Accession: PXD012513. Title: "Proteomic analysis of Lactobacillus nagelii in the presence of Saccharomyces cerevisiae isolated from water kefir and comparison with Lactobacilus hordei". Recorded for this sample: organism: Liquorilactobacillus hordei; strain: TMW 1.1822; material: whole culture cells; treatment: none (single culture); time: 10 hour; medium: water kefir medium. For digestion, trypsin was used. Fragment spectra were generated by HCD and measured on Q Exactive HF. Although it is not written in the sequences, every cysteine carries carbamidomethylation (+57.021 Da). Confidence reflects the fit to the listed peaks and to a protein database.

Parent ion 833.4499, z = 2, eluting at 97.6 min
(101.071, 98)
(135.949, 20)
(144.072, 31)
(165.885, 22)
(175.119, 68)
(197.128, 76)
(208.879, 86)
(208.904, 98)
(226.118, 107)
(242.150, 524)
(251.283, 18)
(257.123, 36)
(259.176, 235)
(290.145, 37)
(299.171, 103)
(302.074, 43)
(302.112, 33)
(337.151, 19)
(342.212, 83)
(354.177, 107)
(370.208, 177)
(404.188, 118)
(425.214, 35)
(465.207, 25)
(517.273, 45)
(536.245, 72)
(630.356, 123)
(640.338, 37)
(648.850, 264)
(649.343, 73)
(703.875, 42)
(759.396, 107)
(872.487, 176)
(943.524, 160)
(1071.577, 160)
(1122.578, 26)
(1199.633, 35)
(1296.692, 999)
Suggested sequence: AGLQPQQALELLNDR - 99%
PTMs: none | Formula: C71H120N22O24 | Precursor mass error: +0.4 ppm | Intensity explained: 81% | Cleavages seen: 12 of 14 | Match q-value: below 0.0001 | Protein's organism: Liquorilactobacillus hordei | Residues the ladder does not order: A1-L3
Fragment ions:
mz,ion
175.119,y1
290.145,y2
404.188,y3
517.273,y4
630.356,y5
759.396,y6
872.487,y7
943.524,y8
1071.577,y9
1199.633,y10
1296.692,y11
648.850,y11++
242.150,b3
370.208,b4
640.338,y11-NH3++
703.875,y12-H2O++
101.071,a2
342.212,a4
226.118,int QP
257.123,int QQ
299.171,int GLQ
354.177,int QPQ
425.214,int PQQA